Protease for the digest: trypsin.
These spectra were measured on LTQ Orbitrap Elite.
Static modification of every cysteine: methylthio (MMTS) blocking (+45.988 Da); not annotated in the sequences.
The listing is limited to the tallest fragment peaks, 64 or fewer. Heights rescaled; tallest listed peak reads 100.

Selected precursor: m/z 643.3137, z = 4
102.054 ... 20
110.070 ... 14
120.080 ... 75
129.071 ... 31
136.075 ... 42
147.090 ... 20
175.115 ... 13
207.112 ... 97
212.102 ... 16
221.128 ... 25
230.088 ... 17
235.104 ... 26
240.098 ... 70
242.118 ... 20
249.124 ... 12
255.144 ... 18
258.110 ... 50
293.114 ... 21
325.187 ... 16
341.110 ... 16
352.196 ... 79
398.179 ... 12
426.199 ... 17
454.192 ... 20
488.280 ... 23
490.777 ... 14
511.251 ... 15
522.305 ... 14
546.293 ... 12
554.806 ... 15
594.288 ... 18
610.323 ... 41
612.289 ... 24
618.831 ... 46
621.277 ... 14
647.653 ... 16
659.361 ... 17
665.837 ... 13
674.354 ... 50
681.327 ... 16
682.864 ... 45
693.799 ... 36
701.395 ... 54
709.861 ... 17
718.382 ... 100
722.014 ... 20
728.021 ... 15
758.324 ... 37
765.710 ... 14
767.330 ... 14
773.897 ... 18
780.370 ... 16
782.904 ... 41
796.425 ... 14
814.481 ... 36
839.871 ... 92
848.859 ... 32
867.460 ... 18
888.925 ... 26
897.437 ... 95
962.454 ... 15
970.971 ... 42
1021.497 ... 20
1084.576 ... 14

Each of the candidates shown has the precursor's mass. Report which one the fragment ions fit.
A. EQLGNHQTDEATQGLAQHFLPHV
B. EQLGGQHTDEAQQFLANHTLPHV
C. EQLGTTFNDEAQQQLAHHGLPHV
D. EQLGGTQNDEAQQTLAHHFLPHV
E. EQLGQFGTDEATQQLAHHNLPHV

It's C: EQLGTTFNDEAQQQLAHHGLPHV.

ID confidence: 99%
Ion assignments:
- y2 +HV, 255.144
- y3 +P, 352.196
- y5 +GL, 522.305
- y6 +H, 659.361
- y7 +H, 796.425
- y8 +A, 867.460
- y9 2+ +L, 490.777
- y10 2+ +Q, 554.806
- y11 2+ +Q, 618.831
- y12 2+ +Q, 682.864
- y13 2+ +A, 718.382
- y14 2+ +E, 782.904
- y16 2+ +ND, 897.437
- y17 2+ +F, 970.971
- y17 3+, 647.653
- y18 2+ +T, 1021.497
- y18 3+, 681.327
- b2 +EQ, 258.110
- y10-NH3 2+, 546.293
- y11-NH3 2+, 610.323
- y12-NH3 2+, 674.354
- y13-NH3 2+, 709.861
- y14-H2O 2+, 773.897
- y16-NH3 2+, 888.925
- y17-NH3 2+, 962.454
- b2-H2O, 240.098
- b5-H2O, 511.251
- a1, 102.054
- int. TF-CO, 221.128
- int. TF, 249.124
- imm H, 110.070
- imm F, 120.080